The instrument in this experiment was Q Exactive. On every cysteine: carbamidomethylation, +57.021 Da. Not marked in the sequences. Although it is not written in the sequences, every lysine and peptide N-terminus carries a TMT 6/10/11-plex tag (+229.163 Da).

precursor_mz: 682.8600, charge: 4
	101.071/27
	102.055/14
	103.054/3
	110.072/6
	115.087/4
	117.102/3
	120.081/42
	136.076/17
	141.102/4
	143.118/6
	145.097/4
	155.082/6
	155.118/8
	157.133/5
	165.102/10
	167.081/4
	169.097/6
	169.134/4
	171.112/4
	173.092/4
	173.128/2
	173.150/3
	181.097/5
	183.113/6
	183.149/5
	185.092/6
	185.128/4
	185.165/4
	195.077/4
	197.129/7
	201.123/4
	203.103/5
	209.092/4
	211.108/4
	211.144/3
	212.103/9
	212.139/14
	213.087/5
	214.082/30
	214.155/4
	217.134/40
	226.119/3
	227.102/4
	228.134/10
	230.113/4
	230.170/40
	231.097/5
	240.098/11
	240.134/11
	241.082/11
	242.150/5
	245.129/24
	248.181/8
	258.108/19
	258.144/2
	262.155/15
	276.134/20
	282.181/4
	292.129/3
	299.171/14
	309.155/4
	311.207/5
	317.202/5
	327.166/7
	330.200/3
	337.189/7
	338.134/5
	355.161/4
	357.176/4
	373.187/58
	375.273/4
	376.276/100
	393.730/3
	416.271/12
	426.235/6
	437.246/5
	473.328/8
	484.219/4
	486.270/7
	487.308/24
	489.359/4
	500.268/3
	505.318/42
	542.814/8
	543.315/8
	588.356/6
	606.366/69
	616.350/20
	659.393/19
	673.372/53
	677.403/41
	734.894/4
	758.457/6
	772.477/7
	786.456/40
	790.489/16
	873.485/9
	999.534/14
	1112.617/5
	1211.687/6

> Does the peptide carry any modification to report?
Yes, record phosphorylation on S9.

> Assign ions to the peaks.
101.071 imm. Q, 102.055 imm. E, 120.081 imm. F, 143.118 int(VA-CO), 145.097 int(AT-CO), 155.082 int(AT-H2O), 157.133 int(LA-CO), 171.112 int(VA), 173.092 int(AT), 173.128 int(LS-CO), 183.113 int(LS-H2O), 185.128 int(LA), 201.123 int(LS), 203.103 int(TE-CO), 209.092 int(EP-H2O), 213.087 int(TE-H2O), 214.155 int(QL-CO), 217.134 int(PF-CO), 227.102 int(EP), 228.134 int(VQ), 230.113 int(QE-CO), 230.170 intact tag, 231.097 int(TE), 240.098 int(QE-H2O), 240.134 int(GLS-H2O), 242.150 int(QL), 245.129 int(PF), 258.108 int(QE), 258.144 int(GLS), 276.134 int(FQ), 317.202 b1, 330.200 y4-H2O++, 355.161 int(QEP), 357.176 int(VQE), 373.187 int(PFQ), 376.276 y1, 416.271 b2, 486.270 int(PFQL), 487.308 b3, 505.318 y2, 588.356 y3-H2O, 606.366 y3, 616.350 b4, 659.393 y4-H2O, 673.372 b5, 677.403 y4, 758.457 a6, 772.477 y5-H2O, 786.456 b6, 790.489 y5, 873.485 b7, 999.534 b9-H3PO4, 1112.617 b10-H3PO4, 1211.687 b11-H3PO4

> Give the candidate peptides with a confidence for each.
* SVAEGLSGS[+79.9663]LVQEPFQLATEK (fairly confident, 95%)

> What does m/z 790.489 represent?
The signal at m/z 790.489 is annotated y5: the last 5 residues (LATEK), charge 1+.

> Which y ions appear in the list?
y1, y2, y3, y4 and y5.

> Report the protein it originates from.
Targeting protein for Xklp2 (TPX2, Q9ULW0), residues 646 to 666.

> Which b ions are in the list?
b1, b2, b3, b4, b5, b6 and b7.